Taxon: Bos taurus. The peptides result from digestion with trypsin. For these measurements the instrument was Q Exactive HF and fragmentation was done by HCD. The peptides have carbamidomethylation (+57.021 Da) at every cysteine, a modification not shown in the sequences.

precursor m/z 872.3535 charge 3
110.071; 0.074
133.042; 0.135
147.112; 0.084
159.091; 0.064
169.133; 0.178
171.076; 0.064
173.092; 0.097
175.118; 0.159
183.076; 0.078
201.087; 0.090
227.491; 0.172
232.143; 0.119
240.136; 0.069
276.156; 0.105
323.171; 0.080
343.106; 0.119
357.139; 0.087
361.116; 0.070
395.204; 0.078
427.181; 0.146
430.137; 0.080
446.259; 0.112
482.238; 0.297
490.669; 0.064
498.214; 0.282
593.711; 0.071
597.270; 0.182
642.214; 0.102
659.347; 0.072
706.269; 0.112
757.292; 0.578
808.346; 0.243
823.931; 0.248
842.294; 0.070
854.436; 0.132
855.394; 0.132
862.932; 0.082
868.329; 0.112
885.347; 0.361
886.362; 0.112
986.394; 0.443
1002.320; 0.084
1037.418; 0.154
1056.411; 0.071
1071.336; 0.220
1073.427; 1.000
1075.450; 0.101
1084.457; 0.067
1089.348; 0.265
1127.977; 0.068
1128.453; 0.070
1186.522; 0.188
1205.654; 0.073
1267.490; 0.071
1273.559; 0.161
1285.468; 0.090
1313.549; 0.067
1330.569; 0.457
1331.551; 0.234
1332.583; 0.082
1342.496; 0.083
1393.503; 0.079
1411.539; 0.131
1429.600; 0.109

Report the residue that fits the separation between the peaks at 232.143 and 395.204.
It works out to 163.061, which fits tyrosine (Y) (residue mass 163.063).

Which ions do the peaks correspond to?
175.118 is y1+ +R | 232.143 is y2+ +G | 395.204 is y3+ +Y | 482.238 is y4+ +S | 597.270 is y5+ +D | 757.292 is y6+ +C | 885.347 is y7+ +Q | 986.394 is y8+ +T | 1073.427 is y9+ +S | 1186.522 is y10+ +L | 1273.559 is y11+ +S | 1330.569 is y12+ +G | 1084.457 is y19++ | 1127.977 is y20++ +S | 201.087 is b2+ +EA | 361.116 is b3+ +C | 842.294 is b7+ | 1002.320 is b8+ +C | 1089.348 is b9+ +S | 593.711 is b10++ +P | 1285.468 is b11+ +V | 1342.496 is b12+ +G | 868.329 is y7-NH3+ | 1056.411 is y9-NH3+ | 1313.549 is y12-NH3+ | 1075.450 is y19-H2O++ | 183.076 is b2-H2O+ | 343.106 is b3-H2O+ | 430.137 is b4-H2O+ | 1071.336 is b9-H2O+ | 1267.490 is b11-H2O+ | 1411.539 is b13-H2O+ | 706.269 is b13-H2O++ | 173.092 is a2+ | 642.214 is internal-PCHCS | 110.071 is Imm-H | 133.042 is Imm-C(cam)

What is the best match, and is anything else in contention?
{"EACSPCHCSPVGSLSTQCDSYGR": "99%"}

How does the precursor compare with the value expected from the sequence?
By calculation the m/z is 872.3508, which means an error of +3.1 ppm.